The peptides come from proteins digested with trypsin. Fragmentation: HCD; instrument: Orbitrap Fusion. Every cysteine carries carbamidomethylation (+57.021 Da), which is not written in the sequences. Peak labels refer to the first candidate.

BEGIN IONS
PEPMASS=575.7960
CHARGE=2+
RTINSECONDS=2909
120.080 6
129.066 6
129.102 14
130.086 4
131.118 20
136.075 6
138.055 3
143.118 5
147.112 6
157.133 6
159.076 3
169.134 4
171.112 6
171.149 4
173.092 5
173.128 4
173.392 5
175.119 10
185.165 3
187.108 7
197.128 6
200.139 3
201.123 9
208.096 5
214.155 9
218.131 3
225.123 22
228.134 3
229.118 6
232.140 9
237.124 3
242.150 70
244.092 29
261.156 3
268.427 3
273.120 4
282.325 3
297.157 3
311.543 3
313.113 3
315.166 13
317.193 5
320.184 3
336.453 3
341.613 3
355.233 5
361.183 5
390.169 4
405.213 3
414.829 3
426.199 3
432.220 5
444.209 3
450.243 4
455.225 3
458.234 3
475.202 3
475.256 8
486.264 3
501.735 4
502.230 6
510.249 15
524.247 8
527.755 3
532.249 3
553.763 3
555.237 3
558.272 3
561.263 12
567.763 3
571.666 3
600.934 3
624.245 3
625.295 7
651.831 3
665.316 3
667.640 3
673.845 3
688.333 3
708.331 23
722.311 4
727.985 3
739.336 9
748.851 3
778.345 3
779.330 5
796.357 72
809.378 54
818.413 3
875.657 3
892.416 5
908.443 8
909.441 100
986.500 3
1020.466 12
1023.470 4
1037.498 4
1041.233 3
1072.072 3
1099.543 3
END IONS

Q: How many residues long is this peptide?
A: Residues: 10.

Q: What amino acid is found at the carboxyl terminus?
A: Arginine, i.e. R.

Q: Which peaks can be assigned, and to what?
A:
175.119,y1 +R
232.140,y2 +G
361.183,y3 +E
524.247,y4 +Y
625.295,y5 +T
739.336,y6 +N
796.357,y7 +G
909.441,y8 +I
455.225,y8^2
1037.498,y9 +Q
242.150,b2 +IQ
355.233,b3 +I
722.311,y6-NH3
778.345,y7-H2O
779.330,y7-NH3
390.169,y7-NH3^2
892.416,y8-NH3
1020.466,y9-NH3
510.249,y9-H2O^2
225.123,b2-NH3
214.155,a2
143.118,internal IG-CO
171.112,internal IG
273.120,internal GNT
136.075,imm(Y)

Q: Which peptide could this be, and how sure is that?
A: IQIGNTYEGR
Reliability: 0.99

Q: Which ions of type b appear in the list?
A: b2 and b3.

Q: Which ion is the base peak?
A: m/z 909.441 is identified as y8, representing the last 8 residues (IGNTYEGR), charge 1+.

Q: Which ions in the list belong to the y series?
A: y1, y2, y3, y4, y5, y6, y7, y8 and y9.

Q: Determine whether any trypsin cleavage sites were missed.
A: No site was missed.